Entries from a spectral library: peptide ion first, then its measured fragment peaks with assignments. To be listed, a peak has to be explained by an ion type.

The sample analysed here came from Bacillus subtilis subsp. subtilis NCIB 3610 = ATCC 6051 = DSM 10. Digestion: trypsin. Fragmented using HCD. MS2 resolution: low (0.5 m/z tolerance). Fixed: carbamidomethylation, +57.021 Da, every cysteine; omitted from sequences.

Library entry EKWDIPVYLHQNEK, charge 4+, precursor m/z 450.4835
240.1(46.7) b2-H2O
258.1(20.7) b2
376.7(100.0) y9^3+
390.1(17.8) y3
444.3(16.7) b3
466.4(65.7) y7^2+
500.2(18.0) y4-H2O
501.2(23.4) y4-NH3
515.9(65.4) y8^2+
518.2(29.4) y4
559.2(78.9) b4
564.2(69.3) y9^2+
654.4(16.1) b5-H2O
655.2(54.7) y5
768.4(43.1) y6
931.4(62.5) y7
932.4(26.9) y7 13C
1030.6(17.1) y8
Confidence: high

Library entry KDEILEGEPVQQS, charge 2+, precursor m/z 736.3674
216.1(65.4) a2
234.1(34.0) y2
244.1(17.0) b2
355.1(20.3) b3-H2O
362.1(38.6) y3
373.1(14.2) b3
458.3(26.9) a4
486.1(14.9) b4
599.3(14.8) b5
914.4(100.0) b8
915.4(34.3) b8 13C
1110.5(30.9) b10
Confidence: high